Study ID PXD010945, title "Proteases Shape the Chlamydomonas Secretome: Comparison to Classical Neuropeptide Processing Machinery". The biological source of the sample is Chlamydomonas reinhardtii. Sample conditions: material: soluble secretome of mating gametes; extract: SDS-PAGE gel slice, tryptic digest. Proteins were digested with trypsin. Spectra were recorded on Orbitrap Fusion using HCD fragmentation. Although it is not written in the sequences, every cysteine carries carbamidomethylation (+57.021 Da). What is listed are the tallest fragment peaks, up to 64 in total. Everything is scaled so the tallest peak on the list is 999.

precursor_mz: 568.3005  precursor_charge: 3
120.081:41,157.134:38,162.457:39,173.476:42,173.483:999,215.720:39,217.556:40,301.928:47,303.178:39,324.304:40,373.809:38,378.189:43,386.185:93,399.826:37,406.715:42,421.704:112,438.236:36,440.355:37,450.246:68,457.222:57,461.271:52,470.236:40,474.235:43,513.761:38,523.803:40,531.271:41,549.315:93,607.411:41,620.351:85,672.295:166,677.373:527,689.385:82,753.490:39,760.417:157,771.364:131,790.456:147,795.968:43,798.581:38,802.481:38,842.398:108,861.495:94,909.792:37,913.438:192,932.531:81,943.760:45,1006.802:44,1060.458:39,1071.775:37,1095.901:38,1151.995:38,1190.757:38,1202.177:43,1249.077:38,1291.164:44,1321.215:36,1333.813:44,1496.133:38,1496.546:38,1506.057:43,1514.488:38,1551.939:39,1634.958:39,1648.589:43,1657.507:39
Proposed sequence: NKGGDEAVAALGAVFGAR
Conf.: 99%
Runners-up: none
Molecular formula: C73H119N23O24; Precursor error: -0.1 ppm; Explained intensity: 41%; Backbone bonds with an ion: 9 of 17; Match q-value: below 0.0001; Protein: Deoxyhypusine hydroxylase (CHLRE_10g435550v5, A8IGJ8); Observed mass: 1701.880 Da
Fragment ions: 120.081 is F immonium; 303.178 is y3; 386.185 is b8²⁺; 421.704 is b9²⁺; 450.246 is y4; 457.222 is b10²⁺; 513.761 is b11²⁺; 549.315 is y5; 620.351 is y6; 672.295 is b7; 677.373 is y7; 771.364 is b8; 790.456 is y8; 842.398 is b9; 861.495 is y9; 913.438 is b10; 932.531 is y10